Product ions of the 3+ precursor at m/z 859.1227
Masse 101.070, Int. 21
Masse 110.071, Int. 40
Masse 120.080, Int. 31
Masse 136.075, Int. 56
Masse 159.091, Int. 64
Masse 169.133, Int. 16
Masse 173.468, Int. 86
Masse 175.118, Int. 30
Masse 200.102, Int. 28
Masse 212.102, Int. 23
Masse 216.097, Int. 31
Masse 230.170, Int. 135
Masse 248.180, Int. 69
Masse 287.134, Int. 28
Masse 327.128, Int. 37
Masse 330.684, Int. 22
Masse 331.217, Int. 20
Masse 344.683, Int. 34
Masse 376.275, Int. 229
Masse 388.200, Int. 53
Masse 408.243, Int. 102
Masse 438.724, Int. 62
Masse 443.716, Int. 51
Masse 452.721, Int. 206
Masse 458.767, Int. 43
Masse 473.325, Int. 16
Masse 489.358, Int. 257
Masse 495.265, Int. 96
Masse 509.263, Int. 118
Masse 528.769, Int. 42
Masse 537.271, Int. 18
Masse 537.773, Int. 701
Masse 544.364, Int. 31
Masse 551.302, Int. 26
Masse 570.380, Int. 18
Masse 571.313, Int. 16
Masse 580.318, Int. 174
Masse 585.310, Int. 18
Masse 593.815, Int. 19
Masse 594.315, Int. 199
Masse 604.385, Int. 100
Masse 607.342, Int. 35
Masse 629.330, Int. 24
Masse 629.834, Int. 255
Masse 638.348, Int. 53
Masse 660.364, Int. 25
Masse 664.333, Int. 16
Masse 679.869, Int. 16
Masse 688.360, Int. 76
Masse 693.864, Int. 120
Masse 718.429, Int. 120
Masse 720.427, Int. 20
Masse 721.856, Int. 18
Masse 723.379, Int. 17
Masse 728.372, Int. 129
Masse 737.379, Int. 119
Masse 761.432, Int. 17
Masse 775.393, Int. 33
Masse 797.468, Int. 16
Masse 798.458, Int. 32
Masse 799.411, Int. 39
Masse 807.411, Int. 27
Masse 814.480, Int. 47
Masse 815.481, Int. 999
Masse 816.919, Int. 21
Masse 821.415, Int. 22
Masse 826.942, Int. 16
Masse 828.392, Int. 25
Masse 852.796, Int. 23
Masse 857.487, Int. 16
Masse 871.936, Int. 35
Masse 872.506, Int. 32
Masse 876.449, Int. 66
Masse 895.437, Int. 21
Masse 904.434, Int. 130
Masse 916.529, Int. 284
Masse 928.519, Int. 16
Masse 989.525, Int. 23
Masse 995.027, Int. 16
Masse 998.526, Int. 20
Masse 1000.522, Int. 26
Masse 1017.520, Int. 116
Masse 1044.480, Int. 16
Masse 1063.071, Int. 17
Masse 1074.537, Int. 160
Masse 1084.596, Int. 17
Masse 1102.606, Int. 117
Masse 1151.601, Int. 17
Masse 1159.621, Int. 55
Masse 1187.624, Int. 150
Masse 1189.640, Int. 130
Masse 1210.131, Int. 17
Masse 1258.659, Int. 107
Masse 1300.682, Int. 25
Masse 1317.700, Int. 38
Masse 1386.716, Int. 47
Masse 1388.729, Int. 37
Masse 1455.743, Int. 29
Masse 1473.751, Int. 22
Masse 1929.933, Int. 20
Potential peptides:
- [TMT6plex]-TYH[Carbamidomethyl]SEIGIAQSWTPNDLK[TMT6plex] (prob. 50%)
Measured neutral mass: 2574.346 Da
Explained peaks: immonium Q 101.070, immonium H 110.071, immonium Y 136.075, immonium W 159.091, int AQ 200.102, int PN 212.102, int QS 216.097, tag ion 230.170, int AQS 287.134, int PND 327.128, b1 331.217, b3^2+ 344.683, y1 376.275, b4^2+ 388.200, y5^2+ 408.243, b5-18^2+ 443.716, b5^2+ 452.721, y6^2+ 458.767, y2 489.358, b6^2+ 509.263, b7-18^2+ 528.769, b7^2+ 537.773, b8-18^2+ 585.310, b8^2+ 594.315, y3 604.385, b9^2+ 629.834, a3 660.364, b3 688.360, b10^2+ 693.864, y4 718.429, b11-18^2+ 728.372, b11^2+ 737.379, b4 775.393, y5-18 797.468, y5-17 798.458, y5 815.481, b12-18^2+ 821.415, b13-18^2+ 871.936, b5 904.434, y6 916.529, a6 989.525, b6 1017.520, b7 1074.537, y7-18 1084.596, y7 1102.606, a8 1159.621, b8 1187.624, y8 1189.640, b9 1258.659, y9-17 1300.682, y9 1317.700, b10 1386.716, y10 1388.729, b11-18 1455.743, b11 1473.751

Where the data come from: The sample under study is from Thermochaetoides thermophila. Sample conditions: strain: CGMCC 3.17990; material: mycelium; medium: CCM medium; time: 3 days growth; temperature: 30, 50 and 55 °C mixed in one TMT set; fraction: 5. Proteolysis was carried out with trypsin. Peptides were fragmented with HCD and the spectra were recorded on Q Exactive Plus.